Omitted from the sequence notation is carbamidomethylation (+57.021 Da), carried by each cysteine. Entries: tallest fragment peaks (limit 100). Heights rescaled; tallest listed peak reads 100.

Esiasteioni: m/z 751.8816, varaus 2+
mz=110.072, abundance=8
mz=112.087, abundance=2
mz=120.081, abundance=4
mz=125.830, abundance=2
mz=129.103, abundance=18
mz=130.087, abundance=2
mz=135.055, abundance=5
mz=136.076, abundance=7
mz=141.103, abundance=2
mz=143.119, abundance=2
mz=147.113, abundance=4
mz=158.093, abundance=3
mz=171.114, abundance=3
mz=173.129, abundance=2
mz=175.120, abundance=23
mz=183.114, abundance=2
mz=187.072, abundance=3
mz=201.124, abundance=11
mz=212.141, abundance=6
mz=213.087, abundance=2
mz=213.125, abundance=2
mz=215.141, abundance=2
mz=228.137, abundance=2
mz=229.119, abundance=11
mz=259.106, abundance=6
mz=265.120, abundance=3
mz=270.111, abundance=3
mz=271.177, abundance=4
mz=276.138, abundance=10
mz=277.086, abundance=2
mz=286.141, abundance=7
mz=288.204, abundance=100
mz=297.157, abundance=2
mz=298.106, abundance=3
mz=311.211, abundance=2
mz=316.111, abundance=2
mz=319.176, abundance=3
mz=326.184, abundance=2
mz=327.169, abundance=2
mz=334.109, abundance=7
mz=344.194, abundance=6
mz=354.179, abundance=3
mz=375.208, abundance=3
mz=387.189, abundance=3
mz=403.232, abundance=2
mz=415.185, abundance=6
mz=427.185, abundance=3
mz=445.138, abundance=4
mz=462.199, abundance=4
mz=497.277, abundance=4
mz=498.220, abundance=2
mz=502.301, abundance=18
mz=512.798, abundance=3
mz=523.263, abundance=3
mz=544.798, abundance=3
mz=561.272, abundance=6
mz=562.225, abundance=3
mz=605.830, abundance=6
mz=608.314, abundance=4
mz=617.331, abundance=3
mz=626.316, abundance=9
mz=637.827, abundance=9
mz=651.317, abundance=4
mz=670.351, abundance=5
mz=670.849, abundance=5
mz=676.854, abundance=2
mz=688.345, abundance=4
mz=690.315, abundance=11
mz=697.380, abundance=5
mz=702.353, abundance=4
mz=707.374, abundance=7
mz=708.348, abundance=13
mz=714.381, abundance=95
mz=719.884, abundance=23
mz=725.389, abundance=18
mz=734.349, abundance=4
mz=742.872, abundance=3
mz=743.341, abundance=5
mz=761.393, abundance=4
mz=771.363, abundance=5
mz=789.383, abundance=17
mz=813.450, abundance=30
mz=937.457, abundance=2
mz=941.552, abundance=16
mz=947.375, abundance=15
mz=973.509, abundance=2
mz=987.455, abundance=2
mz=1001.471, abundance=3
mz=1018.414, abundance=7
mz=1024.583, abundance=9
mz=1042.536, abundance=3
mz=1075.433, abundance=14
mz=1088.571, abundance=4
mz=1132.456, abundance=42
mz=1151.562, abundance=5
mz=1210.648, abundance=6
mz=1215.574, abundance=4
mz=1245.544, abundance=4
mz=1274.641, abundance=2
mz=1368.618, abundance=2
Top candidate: VEGEM(ox)KVPDVDIR (very strong, 99%)
Calculated mass: 1501.7446 Da; Error: +2.7 ppm; Explained intensity: 64%; Cleavages seen: 12 of 12; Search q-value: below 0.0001; Source protein: Neuroblast differentiation-associated protein AHNAK (AHNAK, Q09666); Taxon: Homo sapiens; Stretches of unproven order: none
Fragment annotation: 288.204 = y2, 714.381 = y6, 813.450 = y7, 719.884 = precursor-CH4SO²⁺, 175.120 = y1, 725.389 = b7-CH4SO, 502.301 = y4, 789.383 = b7, 941.552 = y8, 229.119 = b2, 690.315 = b6, 201.124 = a2, 276.138 = M(ox)K internal, 1024.583 = y9-CH4SO, 626.316 = b6-CH4SO, 637.827 = y11²⁺, 334.109 = GEM(ox) internal, 286.141 = b3, 1210.648 = y11-CH4SO, 605.830 = y11-CH4SO²⁺, 415.185 = b4, 670.849 = y12-CH4SO²⁺ 13C, 1151.562 = b11-CH4SO, 670.351 = y12-CH4SO²⁺, 702.353 = y12²⁺, 271.177 = y2-NH3, 761.393 = a7, 158.093 = y1-NH3, 562.225 = b5, 187.072 = EG internal, 617.331 = y5, 742.872 = precursor-H2O²⁺, 375.208 = M(ox)KV internal, 427.185 = PDVD internal, 544.798 = y9²⁺, 512.798 = y9-CH4SO²⁺, 387.189 = a4, 1001.471 = b9, 1274.641 = y11, 213.087 = PD internal, 498.220 = b5-CH4SO, 403.232 = y3, 112.087 = Imm-R-NH3, 277.086 = EM(ox) internal

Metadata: The sample was sourced from Homo sapiens. Cells grown 72 h, crosslinked with DTBP, lysed in RIPA, cell bodies washed off, adhesion complexes scraped, acetone-precipitated, in-gel trypsin digested; nanoLC-MS/MS (UltiMate 3000, Q Exactive HF, 60 min gradient), Mascot/Scaffold spectral counting. Sample conditions: material: integrin adhesion complexes from keratinocytes; time: 72 h culture; extract: DTBP-crosslinked integrin adhesion complex isolation, in-gel trypsin digestion. The protein sample was treated with trypsin for digestion. Instrument | Q Exactive HF.